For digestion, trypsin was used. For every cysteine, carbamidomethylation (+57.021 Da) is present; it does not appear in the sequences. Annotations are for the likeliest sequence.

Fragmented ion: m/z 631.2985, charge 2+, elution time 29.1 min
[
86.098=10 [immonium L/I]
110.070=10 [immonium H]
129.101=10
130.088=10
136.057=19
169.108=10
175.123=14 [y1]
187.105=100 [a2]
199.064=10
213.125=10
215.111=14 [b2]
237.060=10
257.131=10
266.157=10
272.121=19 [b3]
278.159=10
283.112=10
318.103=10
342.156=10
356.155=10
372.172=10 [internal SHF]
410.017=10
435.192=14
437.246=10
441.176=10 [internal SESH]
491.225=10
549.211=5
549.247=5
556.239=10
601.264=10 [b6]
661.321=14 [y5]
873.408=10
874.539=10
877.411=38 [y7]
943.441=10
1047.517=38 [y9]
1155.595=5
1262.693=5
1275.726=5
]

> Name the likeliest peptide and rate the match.
DVGLSESHFDR
Reliability: 99%

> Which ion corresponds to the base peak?
m/z 187.105 represents a2, namely the first 2 residues (DV), charge 1+, minus CO.

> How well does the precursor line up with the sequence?
Calculated m/z 631.2940 implies an error of +7.1 ppm.

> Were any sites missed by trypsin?
Zero missed sites.